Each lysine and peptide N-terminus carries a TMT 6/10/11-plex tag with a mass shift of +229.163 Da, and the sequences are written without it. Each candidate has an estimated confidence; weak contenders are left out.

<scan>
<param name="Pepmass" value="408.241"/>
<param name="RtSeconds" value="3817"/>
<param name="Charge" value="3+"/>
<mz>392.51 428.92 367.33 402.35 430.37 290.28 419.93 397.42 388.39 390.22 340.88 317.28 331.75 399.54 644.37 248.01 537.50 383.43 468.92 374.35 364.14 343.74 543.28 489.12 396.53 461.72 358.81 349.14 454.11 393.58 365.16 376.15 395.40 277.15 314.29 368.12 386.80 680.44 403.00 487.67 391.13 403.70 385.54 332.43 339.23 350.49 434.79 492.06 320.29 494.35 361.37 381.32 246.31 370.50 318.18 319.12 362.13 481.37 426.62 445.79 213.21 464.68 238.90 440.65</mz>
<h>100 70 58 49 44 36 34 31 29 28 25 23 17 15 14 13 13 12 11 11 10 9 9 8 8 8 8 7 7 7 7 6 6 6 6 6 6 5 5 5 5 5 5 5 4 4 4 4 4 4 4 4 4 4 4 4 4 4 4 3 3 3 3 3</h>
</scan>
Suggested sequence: HPDTLLAAR (prob. 0.98)
Matched intensity: 47%
Bond coverage: 6 of 8
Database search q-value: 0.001
Observed mass: 1221.701 Da
Marked peaks:
246.31,y2
317.28,y3
430.37,y4
644.37,y6
428.92,y8++
367.33,b1
290.28,b3++
680.44,b4
340.88,b4++
397.42,b5++
331.75,b4-H2O++
388.39,b5-H2O++
402.35,parent-H2O+++

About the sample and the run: Proteolysis was carried out with trypsin. Fragment spectra were generated by CID and measured on Orbitrap Fusion Lumos. Fragment tolerance: 0.5 m/z.